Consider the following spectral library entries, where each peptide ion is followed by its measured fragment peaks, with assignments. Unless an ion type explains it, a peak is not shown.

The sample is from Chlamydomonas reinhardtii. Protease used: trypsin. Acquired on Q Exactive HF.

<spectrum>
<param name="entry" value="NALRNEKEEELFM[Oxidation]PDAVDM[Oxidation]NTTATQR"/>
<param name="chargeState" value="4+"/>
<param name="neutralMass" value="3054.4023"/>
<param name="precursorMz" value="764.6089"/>
<productMz>1053.471 989.462 943.449 916.916 874.437 810.881 791.400 718.339 698.357 677.355 607.293 576.311 475.262 404.224 303.178 284.124 186.088 175.119 158.092 120.081 101.071</productMz>
<i>48 89 22 19 25 18 32 15 17 39 19 100 15 14 4 4 2 9 2 8 2</i>
<label>"y9+" "y9-CH4SO+" "b16-H2O++" "b15++" "y8-CH4SO+" "b13++" "y7+" "y24++++" "b6+" "y6+" "b10++" "y5+" "y4+" "y3+" "y2+" "internal PDA" "b2+" "y1+" "a2+" "imm(F)" "imm(Q)"</label>
</spectrum>
Match probability: 0.99